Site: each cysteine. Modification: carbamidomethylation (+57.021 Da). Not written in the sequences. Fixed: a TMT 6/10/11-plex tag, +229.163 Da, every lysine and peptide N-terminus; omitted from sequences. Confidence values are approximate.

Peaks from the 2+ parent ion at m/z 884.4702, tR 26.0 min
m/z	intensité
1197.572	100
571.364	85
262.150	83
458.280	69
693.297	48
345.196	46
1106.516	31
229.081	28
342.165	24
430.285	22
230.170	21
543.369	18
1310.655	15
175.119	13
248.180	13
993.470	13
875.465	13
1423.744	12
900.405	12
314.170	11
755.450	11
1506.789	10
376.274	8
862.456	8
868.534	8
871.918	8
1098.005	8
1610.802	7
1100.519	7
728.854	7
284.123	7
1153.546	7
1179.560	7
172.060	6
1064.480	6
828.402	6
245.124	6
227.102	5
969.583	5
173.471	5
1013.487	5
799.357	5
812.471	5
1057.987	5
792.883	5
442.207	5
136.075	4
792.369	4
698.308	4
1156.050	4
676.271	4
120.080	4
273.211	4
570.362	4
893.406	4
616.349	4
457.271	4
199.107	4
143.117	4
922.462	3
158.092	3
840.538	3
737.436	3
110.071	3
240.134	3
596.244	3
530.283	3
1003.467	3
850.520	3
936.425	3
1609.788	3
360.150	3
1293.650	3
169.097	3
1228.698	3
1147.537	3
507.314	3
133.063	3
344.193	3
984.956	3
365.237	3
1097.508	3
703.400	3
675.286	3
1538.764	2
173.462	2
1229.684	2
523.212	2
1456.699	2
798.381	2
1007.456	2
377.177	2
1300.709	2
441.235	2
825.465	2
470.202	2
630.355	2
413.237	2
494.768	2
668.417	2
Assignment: DLLPSITTGTYN(deam)SR
Est. probability: 0.99
PTMs: deamidation on N12; Chemical formula: C74[13C]4H127N18[15N]O27; Theoretical neutral mass: 1766.9253 Da; Precursor mass error: +0.3 ppm; Share of listed intensity explained: 60%; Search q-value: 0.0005; Precursor neutral mass: 1766.926 Da
Assigned peaks:
| m/z | ion |
|---|---|
| 175.119 | y1 |
| 262.150 | y2 |
| 377.177 | y3 |
| 698.308 | y6 |
| 799.357 | y7 |
| 900.405 | y8 |
| 1013.487 | y9 |
| 1100.519 | y10 |
| 1197.572 | y11 |
| 1310.655 | y12 |
| 1423.744 | y13 |
| 345.196 | b1 |
| 458.280 | b2 |
| 571.364 | b3 |
| 668.417 | b4 |
| 755.450 | b5 |
| 868.534 | b6 |
| 969.583 | b7 |
| 1228.698 | b10 |
| 1506.789 | b12 |
| 158.092 | y1-NH3 |
| 245.124 | y2-NH3 |
| 360.150 | y3-NH3 |
| 523.212 | y4-NH3 |
| 1179.560 | y11-H2O |
| 737.436 | b5-H2O |
| 850.520 | b6-H2O |
| 430.285 | a2 |
| 543.369 | a3 |
| 840.538 | a6 |
| 875.465 | precursor-H2O 2+ |
| 136.075 | imm. Y |
| 230.170 | tag ion |

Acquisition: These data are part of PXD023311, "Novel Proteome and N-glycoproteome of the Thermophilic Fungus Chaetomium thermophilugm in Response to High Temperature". Sample origin: Thermochaetoides thermophila. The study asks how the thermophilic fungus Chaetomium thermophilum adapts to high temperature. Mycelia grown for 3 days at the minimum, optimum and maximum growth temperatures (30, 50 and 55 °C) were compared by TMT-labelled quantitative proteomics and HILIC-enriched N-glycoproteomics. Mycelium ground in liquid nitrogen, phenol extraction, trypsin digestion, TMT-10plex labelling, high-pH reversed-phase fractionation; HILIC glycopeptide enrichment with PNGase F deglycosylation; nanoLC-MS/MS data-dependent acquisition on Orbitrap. Experimental condition: strain: CGMCC 3.17990; material: mycelium; medium: CCM medium; time: 3 days growth; temperature: 30, 50 and 55 °C mixed in one TMT set; fraction: 5. Protein cleavage by trypsin. Note that the data were acquired on Q Exactive Plus with HCD fragmentation.